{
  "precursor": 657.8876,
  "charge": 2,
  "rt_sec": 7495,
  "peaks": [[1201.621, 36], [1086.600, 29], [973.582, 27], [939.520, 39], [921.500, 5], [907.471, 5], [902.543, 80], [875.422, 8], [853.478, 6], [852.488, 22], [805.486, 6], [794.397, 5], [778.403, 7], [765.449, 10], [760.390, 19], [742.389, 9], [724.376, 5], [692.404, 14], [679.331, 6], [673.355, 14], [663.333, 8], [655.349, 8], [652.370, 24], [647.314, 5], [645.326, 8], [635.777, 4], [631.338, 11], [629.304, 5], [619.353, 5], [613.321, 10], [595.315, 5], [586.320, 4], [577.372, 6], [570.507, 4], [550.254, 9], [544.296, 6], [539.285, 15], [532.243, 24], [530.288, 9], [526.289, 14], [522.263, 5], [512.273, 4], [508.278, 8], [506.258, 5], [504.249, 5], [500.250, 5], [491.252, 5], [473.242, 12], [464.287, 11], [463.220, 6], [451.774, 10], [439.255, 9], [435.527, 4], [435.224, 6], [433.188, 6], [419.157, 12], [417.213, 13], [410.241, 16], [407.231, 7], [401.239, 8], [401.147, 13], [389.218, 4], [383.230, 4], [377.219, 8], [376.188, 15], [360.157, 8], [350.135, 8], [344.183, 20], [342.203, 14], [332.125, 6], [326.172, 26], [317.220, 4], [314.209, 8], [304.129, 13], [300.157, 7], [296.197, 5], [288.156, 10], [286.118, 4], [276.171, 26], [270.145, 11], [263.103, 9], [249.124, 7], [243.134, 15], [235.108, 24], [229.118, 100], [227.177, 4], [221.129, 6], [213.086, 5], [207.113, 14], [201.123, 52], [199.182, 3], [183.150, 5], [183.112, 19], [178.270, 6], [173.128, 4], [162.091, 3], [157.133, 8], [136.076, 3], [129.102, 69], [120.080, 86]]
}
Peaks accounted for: 317.22 (y3 +GLK), 464.29 (y4 +F), 577.37 (y5 +I), 692.40 (y6 +D), 805.49 (y7 +I), 902.54 (y8 +P), 451.77 (y8^2), 973.58 (y9 +A), 229.12 (b2 +LD), 342.20 (b3 +I), 129.10 (y1-H2O), 201.12 (a2), 314.21 (a3), 300.16 (int(DIA)), 326.17 (int(PID)), 376.19 (int(DIF)), 439.26 (int(PIDI)), 120.08 (Imm-F)
Top candidate: LDIAPIDIFGLK
ID confidence: very strong, 99%
Calculated mass: 1313.7595 Da
Matched intensity: 40%
Bond coverage: 8 of 11
Organism: Staphylococcus aureus
Neutral mass: 1313.761 Da
Order not fixed by the main ion series: L1-D2, G10-K12

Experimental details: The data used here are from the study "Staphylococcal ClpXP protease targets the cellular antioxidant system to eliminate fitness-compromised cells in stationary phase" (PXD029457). The sample comes from Staphylococcus aureus. The proteins underwent trypsin digestion. The instrument in this experiment was Orbitrap Fusion Lumos.